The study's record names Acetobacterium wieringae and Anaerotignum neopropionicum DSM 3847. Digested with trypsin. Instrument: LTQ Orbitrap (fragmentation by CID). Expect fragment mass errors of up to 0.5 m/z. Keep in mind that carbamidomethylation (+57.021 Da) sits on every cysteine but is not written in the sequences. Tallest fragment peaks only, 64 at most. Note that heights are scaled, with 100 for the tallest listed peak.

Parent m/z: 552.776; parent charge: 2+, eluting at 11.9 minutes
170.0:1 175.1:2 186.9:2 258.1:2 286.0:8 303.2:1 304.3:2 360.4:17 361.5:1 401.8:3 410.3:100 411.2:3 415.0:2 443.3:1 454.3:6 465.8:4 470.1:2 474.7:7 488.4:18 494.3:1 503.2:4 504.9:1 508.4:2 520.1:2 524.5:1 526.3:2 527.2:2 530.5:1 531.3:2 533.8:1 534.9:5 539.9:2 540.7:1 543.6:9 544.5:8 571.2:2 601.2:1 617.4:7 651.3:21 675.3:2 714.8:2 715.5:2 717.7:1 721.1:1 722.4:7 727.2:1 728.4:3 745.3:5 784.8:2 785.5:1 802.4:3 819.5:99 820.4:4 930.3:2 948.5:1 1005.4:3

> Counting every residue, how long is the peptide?
10 amino acid residues.

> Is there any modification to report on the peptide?
The answer is no.

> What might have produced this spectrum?
#1 VGEPAYQGQR, 99%

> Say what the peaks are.
286.0 is b3; 360.4 is y3; 361.5 is y3 iso1; 410.3 is y7^2; 454.3 is b5; 474.7 is y8^2; 488.4 is y4; 543.6 is precursor-H2O^2; 617.4 is b6; 651.3 is y5; 722.4 is y6; 728.4 is b7-NH3; 745.3 is b7; 819.5 is y7; 820.4 is y7 iso1; 1005.4 is y9

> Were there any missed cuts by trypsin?
Zero.

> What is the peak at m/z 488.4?
m/z 488.4 is assigned as y4, that is, the last 4 residues (QGQR), charge 1+.

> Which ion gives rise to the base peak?
mz=410.3; ion=y7^2; description=the last 7 residues (PAYQGQR), charge 2+

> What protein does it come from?
Stage 0 sporulation protein A homolog (FXB42_12955, A0A5D0WJM6, Acetobacterium wieringae), residues 704 to 713; the same sequence is also encoded elsewhere (other genes: 1).